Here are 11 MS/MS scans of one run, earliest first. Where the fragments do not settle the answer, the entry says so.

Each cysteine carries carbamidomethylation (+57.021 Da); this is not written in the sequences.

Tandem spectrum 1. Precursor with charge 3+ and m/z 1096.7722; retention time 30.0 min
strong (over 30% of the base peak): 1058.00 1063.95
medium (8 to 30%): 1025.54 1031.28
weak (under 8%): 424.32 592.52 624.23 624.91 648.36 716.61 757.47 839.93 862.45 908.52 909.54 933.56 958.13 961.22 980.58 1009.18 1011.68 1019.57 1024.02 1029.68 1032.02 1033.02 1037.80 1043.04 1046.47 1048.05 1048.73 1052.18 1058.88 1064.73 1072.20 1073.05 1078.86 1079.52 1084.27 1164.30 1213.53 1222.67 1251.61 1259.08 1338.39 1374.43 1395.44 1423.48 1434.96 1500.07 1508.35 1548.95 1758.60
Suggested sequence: SGSLGSSNGDS(+79.97)DTEREVS(+79.97)DSQAGQNTKEER via the M+1 peak (25%); else S(+79.97)GSLGSSNGDSDTEREVS(+79.97)DSQAGQNTKEER via the M+1 peak (10%); else SGSLGSSNGDS(+79.97)DTEREVSDS(+79.97)QAGQNTKEER via the M+1 peak (10%); else SGSLGSSNGDSDT(+79.97)EREVS(+79.97)DSQAGQNTKEER via the M+1 peak (5%)
These differ only in where the modification sits.
Observed mass: 3287.295 Da (M+1 peak)
Peak labels (best match): 624.23 y11^2, 1213.53 y20^2, 1019.57 y27^3, 1048.73 y28^3, 862.45 b10, 908.52 y16-98^2, 1423.48 y26-98^2, 1046.47 b12-98, 1508.35 b29-98^2, 1063.95 precursor-98^3

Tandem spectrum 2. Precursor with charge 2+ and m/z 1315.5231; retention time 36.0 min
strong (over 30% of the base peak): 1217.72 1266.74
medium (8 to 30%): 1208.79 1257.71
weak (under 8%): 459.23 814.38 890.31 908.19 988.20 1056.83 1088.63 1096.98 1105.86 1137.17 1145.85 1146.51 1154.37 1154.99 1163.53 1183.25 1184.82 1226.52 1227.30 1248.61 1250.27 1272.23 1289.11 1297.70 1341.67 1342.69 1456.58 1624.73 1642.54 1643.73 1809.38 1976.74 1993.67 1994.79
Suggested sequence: SHDAGAS(+79.97)S(+79.97)N(+0.98)GEDRGQGEELIPGGTK (85%)
Error: -0.5 ppm; Cleavages seen: 5 of 24; From protein: Reproductive homeobox 8 (Rhox8, Q6VSS7); Observed mass: 2629.032 Da; Order taken from the database: S1-D3, A4-N9, G10-D12, R13-E17, E18-I20, P21-K25
Peak labels: 459.23 y5, 814.38 y8, 1341.67 y13, 1145.85 y22^2, 988.20 b9, 1289.11 b12, 1624.73 y16-18, 1993.67 y19-98, 890.31 b9-98, 1272.23 b12-17, 1266.74 precursor-98^2, 1342.69 y13 isotope, 1994.79 y19-98 isotope

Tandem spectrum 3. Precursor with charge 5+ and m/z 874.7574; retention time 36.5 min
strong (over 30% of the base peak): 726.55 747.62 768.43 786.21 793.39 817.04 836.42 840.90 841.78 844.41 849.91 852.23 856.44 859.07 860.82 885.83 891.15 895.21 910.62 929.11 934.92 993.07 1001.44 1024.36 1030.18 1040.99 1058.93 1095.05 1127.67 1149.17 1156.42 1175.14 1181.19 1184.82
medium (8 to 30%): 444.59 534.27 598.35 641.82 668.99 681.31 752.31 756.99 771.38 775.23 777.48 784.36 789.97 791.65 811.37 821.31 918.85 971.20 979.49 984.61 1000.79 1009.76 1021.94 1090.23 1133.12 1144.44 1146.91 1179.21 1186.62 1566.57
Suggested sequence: FTGYQTIQQQSS(+79.97)SETEGEGGNTADASS(+79.97)EEEGDRVEDGKGK via the M+1 peak (15%); else FTGYQTIQQQSS(+79.97)SETEGEGGNTADAS(+79.97)SEEEGDRVEDGKGK via the M+1 peak (10%); else FTGYQTIQQQSSS(+79.97)ETEGEGGNTADASS(+79.97)EEEGDRVEDGKGK via the M+1 peak (10%); else FTGYQTIQQQSSS(+79.97)ETEGEGGNTADAS(+79.97)SEEEGDRVEDGKGK via the M+1 peak (10%)
These differ only in where the modification sits.
Observed mass: 4368.751 Da (M+1 peak)
Peak labels (best match): 1058.93 y30^3, 811.37 b7, 534.27 b9^2, 598.35 b10^2, 641.82 b11^2, 681.31 b6-17, 1144.44 y22^2 or y32^3

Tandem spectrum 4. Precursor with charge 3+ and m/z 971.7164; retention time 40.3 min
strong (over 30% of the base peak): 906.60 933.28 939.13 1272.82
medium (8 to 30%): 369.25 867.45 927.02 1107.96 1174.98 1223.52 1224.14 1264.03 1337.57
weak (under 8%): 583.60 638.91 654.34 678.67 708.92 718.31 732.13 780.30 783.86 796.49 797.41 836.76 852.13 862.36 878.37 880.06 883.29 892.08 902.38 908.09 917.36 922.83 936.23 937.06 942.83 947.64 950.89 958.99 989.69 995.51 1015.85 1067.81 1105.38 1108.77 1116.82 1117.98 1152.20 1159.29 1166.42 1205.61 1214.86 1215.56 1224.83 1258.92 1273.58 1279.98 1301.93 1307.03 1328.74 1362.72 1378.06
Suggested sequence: KKNPWS(+79.97)DSESDVS(+79.97)S(+79.97)NESNVDVPPR (15%); else KKNPWSDSES(+79.97)DVS(+79.97)S(+79.97)NESNVDVPPR (10%); else KKNPWS(+79.97)DSES(+79.97)DVS(+79.97)SNESNVDVPPR (10%); else KKNPWS(+79.97)DSES(+79.97)DVSS(+79.97)NESNVDVPPR (10%)
These differ only in where the modification sits.
Observed mass: 2912.127 Da
Peak labels (best match): 369.25 y3, 796.49 y7, 780.30 y13^2, 654.34 b5, 1015.85 b16^2, 1279.98 y22-98^2, 1337.57 b11-17, 902.38 b15-98^2, 1264.03 b21-18^2, 1223.52 y20^2 or b20^2, 1272.82 b21^2 or b22-98^2, 939.13 precursor-98^3

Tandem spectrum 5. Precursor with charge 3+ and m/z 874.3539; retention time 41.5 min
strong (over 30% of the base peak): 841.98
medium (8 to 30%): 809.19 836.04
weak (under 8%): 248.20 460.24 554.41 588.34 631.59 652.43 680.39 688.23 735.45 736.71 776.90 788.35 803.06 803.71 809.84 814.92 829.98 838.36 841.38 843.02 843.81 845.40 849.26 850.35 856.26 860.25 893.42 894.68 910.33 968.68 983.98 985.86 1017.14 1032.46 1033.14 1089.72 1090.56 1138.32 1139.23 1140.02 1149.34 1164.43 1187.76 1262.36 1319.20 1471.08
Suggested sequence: RVIS(+79.97)DSES(+79.97)DIGGS(+79.97)DVEFKPDTK (40%); else RVIS(+79.97)DS(+79.97)ESDIGGS(+79.97)DVEFKPDTK (35%); else RVISDS(+79.97)ES(+79.97)DIGGS(+79.97)DVEFKPDTK (10%)
These differ only in where the modification sits.
From protein: DNA mismatch repair protein Msh6 (Msh6, P54276); Observed mass: 2620.040 Da
Peak labels (best match): 460.24 y4, 588.34 y5, 735.45 y6, 736.71 y13^2, 1262.36 b10, 1187.76 b20^2, 849.26 b7-18, 1032.46 b18-98^2, 1138.32 b20-98^2, 841.98 precursor-98^3

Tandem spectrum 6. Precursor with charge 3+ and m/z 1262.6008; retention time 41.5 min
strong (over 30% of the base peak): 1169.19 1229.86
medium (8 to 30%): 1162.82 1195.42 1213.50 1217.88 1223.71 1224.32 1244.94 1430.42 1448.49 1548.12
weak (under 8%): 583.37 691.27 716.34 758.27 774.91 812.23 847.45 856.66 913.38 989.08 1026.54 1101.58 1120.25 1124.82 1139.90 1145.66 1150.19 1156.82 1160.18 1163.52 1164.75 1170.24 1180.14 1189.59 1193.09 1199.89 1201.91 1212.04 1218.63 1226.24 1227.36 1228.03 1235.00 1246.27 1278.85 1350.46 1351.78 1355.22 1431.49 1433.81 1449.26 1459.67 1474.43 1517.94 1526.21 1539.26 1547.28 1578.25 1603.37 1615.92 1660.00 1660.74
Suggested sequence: NS(+79.97)PSPKPMGTAQGDPGEAGTLPAPEAAGIRDTGSTQLK via the M+1 peak (45%); else NSPS(+79.97)PKPMGTAQGDPGEAGTLPAPEAAGIRDTGSTQLK via the M+1 peak (40%)
These differ only in where the modification sits.
Observed mass: 3784.781 Da (M+1 peak)
Peak labels (best match): 1169.19 y24^2, 1433.81 y30^2, 1548.12 y32^2, 1224.32 y37^3, 691.27 b6, 1448.49 b14, 1526.21 b31^2, 1213.50 b37^3, 1217.88 y25-18^2, 1162.82 y36-18^3, 1430.42 b14-18, 1229.86 precursor-98^3

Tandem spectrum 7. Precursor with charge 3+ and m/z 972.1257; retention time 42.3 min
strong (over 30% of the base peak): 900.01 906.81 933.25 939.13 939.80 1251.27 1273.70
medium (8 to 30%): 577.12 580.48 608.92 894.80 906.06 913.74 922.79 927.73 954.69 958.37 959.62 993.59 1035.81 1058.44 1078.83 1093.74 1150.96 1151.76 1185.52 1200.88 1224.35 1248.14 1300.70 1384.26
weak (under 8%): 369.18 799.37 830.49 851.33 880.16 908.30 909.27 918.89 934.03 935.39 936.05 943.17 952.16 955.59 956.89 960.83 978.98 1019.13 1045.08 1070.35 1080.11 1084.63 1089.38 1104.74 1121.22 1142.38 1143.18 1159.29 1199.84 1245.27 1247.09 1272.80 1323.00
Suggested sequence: ESPVTVDAEVADDKQLGPEGACQQLEK via the M+1 peak (65%); else ESPVTVDAEVADDKQ(+0.98)LGPEGACQQLEK (20%)
The 1 Da shift has two readings: isotope or deamidation.
Observed mass: 2913.355 Da (M+1 peak)
Peak labels (best match): 933.25 y8, 580.48 y10^2, 608.92 y11^2, 993.59 y18^2, 1058.44 y19^2, 1093.74 y20^2, 1150.96 y21^2, 1200.88 y22^2, 1251.27 y23^2, 1300.70 y24^2, 900.01 y25^3, 799.37 b8, 1384.26 b26^2, 1084.63 y20-18^2, 1185.52 a12

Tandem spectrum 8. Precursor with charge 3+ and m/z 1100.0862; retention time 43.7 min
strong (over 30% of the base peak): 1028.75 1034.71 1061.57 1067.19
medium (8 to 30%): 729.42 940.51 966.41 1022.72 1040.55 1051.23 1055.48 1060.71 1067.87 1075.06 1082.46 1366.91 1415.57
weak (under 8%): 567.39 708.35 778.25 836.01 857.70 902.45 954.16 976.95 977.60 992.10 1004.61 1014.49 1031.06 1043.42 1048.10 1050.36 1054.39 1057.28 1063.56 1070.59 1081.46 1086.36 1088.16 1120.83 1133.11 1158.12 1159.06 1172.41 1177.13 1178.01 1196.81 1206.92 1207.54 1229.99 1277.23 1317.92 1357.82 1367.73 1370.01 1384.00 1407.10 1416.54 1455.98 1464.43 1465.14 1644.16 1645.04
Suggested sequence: GPAGSPCEEGDDVEEDGT(+79.97)SDLRDEAS(+79.97)SVTR via the M+1 peak (15%); else GPAGSPCEEGDDVEEDGT(+79.97)S(+79.97)DLRDEASSVTR via the M+1 peak (15%); else GPAGSPCEEGDDVEEDGT(+79.97)SDLRDEASS(+79.97)VTR via the M+1 peak (15%); else GPAGSPCEEGDDVEEDGTS(+79.97)DLRDEAS(+79.97)SVTR via the M+1 peak (10%)
These differ only in where the modification sits.
Observed mass: 3297.237 Da (M+1 peak)
Peak labels (best match): 1415.57 y12, 708.35 y12^2, 1063.56 y18^2, 1120.83 y19^2, 1206.92 y21^2, 1057.28 b11, 1172.41 b12, 1082.46 y9-18, 836.01 y15-98^2, 940.51 y16-18^2, 1158.12 y21-98^2, 1366.91 y24-98^2, 1050.36 b21-98^2, 1067.19 precursor-98^3, 1416.54 y12 isotope

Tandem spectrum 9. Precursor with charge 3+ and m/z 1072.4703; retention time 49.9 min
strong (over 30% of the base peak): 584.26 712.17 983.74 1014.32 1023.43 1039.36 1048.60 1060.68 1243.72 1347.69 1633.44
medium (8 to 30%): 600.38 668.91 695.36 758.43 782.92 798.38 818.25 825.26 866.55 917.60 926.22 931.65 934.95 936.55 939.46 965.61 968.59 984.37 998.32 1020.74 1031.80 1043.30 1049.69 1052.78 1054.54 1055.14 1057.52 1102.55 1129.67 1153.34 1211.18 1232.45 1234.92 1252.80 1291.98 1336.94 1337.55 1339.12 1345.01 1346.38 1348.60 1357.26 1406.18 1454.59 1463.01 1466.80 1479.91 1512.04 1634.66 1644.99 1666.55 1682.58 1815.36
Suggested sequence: QQFVEYDKNSDGAVTWDEYNIQMYDR via the M+1 peak (25%); else QQ(+0.98)FVEYDKNSDGAVTWDEYNIQMYDR (10%); else QQFVEYDKN(+0.98)SDGAVTWDEYNIQMYDR (10%); else Q(+0.98)QFVEYDKNSDGAVTWDEYNIQMYDR (10%)
Observed mass: 3214.389 Da (M+1 peak)
Peak labels (best match): 584.26 y4, 712.17 y5, 825.26 y6, 939.46 y7, 1102.55 y8, 1346.38 y10, 1633.44 y12, 1031.80 y17^2, 1153.34 y19^2, 1291.98 y21^2, 1406.18 y23^2, 1479.91 y24^2, 1682.58 b15, 934.95 b16^2, 1463.01 b24^2, 1347.69 y22-18^2, 1337.55 b11-17

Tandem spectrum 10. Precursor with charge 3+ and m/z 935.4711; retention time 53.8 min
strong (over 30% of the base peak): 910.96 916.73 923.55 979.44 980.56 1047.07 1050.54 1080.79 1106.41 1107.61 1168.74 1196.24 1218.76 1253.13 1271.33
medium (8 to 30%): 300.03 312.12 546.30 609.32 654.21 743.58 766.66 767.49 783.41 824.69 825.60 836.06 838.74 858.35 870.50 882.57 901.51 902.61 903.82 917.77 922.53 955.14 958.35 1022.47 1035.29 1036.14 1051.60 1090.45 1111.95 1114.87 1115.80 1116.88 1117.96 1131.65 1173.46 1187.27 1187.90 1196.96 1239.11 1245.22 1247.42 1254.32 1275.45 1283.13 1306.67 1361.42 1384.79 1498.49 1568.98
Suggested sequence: none found
Observed mass: 2803.391 Da

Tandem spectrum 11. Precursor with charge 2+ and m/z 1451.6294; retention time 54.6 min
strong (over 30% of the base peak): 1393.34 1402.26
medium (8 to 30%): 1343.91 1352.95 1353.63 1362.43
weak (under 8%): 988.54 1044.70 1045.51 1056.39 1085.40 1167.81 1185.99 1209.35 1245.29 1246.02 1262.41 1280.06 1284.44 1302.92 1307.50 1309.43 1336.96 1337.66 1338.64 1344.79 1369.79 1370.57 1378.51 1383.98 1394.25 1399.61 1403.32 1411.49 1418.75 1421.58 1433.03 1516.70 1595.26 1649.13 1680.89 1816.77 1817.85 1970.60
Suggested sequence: KSPVFS(+79.97)DEDS(+79.97)DLDFDIGKLEQQTK via the M+1 peak (35%); else KS(+79.97)PVFSDEDS(+79.97)DLDFDIGKLEQQTK via the M+1 peak (25%)
These differ only in where the modification sits.
Observed mass: 2901.244 Da (M+1 peak)
Peak labels (best match): 1044.70 y9, 1421.58 y12, 1816.77 y15, 1343.91 y22^2, 1085.40 b9, 1595.26 b13, 1402.26 precursor-98^2, 1045.51 y9 isotope, 1817.85 y15 isotope

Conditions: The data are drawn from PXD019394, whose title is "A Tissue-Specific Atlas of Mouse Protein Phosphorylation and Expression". Species: Mus musculus. Sample details: run type: fraction series; material: testis; extract: phosphopeptides, SCX-IMAC enrichment; fraction: 9. Digestion: trypsin. Precursors were fragmented using CID; instrument: LTQ Orbitrap. Low-resolution MS/MS; allow 0.5 m/z on fragment masses.